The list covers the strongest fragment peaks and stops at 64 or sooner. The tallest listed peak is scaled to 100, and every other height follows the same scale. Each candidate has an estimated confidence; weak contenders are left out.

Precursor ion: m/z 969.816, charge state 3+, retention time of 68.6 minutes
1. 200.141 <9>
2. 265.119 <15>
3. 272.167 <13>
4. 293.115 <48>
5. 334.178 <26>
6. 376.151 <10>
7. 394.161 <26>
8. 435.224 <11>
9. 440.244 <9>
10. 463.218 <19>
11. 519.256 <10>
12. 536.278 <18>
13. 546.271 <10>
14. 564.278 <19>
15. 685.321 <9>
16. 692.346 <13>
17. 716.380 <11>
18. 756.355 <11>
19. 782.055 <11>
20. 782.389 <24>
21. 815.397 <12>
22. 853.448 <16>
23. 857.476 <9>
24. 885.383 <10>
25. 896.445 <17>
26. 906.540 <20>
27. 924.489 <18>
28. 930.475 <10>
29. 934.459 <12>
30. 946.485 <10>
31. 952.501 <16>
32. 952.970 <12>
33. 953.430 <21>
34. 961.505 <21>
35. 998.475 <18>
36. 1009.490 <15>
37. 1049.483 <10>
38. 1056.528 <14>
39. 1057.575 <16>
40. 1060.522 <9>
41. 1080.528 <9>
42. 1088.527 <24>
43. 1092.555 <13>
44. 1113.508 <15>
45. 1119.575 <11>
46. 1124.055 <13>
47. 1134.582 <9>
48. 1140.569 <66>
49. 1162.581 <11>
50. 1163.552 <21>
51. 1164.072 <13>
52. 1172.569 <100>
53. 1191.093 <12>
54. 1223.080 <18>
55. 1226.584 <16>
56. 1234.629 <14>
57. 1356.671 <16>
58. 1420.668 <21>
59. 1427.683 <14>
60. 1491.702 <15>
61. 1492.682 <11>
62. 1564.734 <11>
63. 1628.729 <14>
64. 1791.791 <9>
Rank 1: GIYETPAGTILYHAH(cam)LDIEAFTM(ox)DR
Assignment confidence: 0.90
Lower-ranked matches: nothing close
Mods: carbamidomethylation on H15 and oxidation on M23
Explained intensity: 47%
Bonds covered: 15 of 24
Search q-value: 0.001
Source protein: Argininosuccinate synthase (ASS1, P00966)
Precursor neutral mass: 2906.426 Da
Identified fragments:
1. 200.141 <9> <none>
2. 265.119 <15> <none>
3. 272.167 <13> <none>
4. 293.115 <48> <none>
5. 334.178 <26> <b3+>
6. 376.151 <10> <internal YET-H2O>
7. 394.161 <26> <internal YET>
8. 435.224 <11> <a4+>
9. 440.244 <9> <none>
10. 463.218 <19> <b4+>
11. 519.256 <10> <none>
12. 536.278 <18> <a5+>
13. 546.271 <10> <none>
14. 564.278 <19> <b5+>
15. 685.321 <9> <none>
16. 692.346 <13> <y6-CH4SO+>
17. 716.380 <11> <none>
18. 756.355 <11> <none>
19. 782.055 <11> <none>
20. 782.389 <24> <none>
21. 815.397 <12> <none>
22. 853.448 <16> <none>
23. 857.476 <9> <none>
24. 885.383 <10> <y7+>
25. 896.445 <17> <none>
26. 906.540 <20> <none>
27. 924.489 <18> <none>
28. 930.475 <10> <none>
29. 934.459 <12> <none>
30. 946.485 <10> <b17-H2O++>
31. 952.501 <16> <none>
32. 952.970 <12> <y15++>
33. 953.430 <21> <none>
34. 961.505 <21> <none>
35. 998.475 <18> <y8+>
36. 1009.490 <15> <y16++>
37. 1049.483 <10> <none>
38. 1056.528 <14> <none>
39. 1057.575 <16> <none>
40. 1060.522 <9> <none>
41. 1080.528 <9> <none>
42. 1088.527 <24> <y18++>
43. 1092.555 <13> <none>
44. 1113.508 <15> <y9+>
45. 1119.575 <11> <none>
46. 1124.055 <13> <y19++>
47. 1134.582 <9> <none>
48. 1140.569 <66> <none>
49. 1162.581 <11> <y10-CH4SO+>
50. 1163.552 <21> <y20-H2O++>
51. 1164.072 <13> <y20-NH3++>
52. 1172.569 <100> <y20++>
53. 1191.093 <12> <none>
54. 1223.080 <18> <y21++>
55. 1226.584 <16> <y10+>
56. 1234.629 <14> <none>
57. 1356.671 <16> <y11-CH4SO+>
58. 1420.668 <21> <y11+>
59. 1427.683 <14> <none>
60. 1491.702 <15> <y12+>
61. 1492.682 <11> <none>
62. 1564.734 <11> <none>
63. 1628.729 <14> <y13+>
64. 1791.791 <9> <y14+>

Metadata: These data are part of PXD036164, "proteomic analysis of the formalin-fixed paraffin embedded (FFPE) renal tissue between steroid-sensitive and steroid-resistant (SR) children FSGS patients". Organism: Homo sapiens. enzyme=trypsin. Fragmentation by HCD; spectra measured on Q Exactive HF.